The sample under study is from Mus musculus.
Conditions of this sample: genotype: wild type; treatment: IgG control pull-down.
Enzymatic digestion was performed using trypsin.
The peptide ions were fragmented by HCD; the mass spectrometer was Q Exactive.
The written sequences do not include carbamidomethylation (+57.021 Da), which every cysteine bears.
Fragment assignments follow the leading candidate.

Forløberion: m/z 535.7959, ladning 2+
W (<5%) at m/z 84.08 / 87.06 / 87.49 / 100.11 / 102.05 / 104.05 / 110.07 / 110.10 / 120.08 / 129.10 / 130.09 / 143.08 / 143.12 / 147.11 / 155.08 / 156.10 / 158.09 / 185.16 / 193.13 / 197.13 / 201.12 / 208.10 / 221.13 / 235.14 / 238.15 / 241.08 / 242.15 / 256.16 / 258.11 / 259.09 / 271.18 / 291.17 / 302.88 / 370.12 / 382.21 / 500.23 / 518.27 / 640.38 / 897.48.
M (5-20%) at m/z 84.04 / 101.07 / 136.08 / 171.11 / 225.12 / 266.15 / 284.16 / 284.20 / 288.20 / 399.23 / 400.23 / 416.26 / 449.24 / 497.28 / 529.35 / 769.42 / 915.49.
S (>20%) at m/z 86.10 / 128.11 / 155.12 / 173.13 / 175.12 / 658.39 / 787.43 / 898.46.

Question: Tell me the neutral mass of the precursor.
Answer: 1069.577 Da, found by subtracting 1.00728 from the m/z and multiplying the difference by 2.

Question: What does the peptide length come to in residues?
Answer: A total of 8 residues.

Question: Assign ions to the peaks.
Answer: 175.12 y1; 288.20 y2; 416.26 y3; 529.35 y4; 658.39 y5; 787.43 y6; 915.49 y7; 156.10 b1; 284.16 b2; 158.09 y1-NH3; 271.18 y2-NH3; 399.23 y3-NH3; 640.38 y5-H2O; 769.42 y6-H2O; 897.48 y7-H2O; 898.46 y7-NH3; 449.24 y7-H2O++; 266.15 b2-H2O; 128.11 a1; 256.16 a2; 241.08 EE-H2O internal; 242.15 IQ internal; 258.11 QE internal; 259.09 EE internal; 500.23 QEEI internal; 84.04 imm(E-H2O); 86.10 imm(L/I); 101.07 imm(Q); 102.05 imm(E)

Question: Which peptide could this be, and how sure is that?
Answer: [+42.0106]-LQEEIQLR
Conf.: 0.90

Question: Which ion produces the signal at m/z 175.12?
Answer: Ion y1 is the peak at m/z 175.12: the last residue (R), charge 1+.

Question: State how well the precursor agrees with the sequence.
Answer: The computed m/z is 535.7957; the error is therefore +0.4 ppm.

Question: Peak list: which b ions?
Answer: b1 and b2.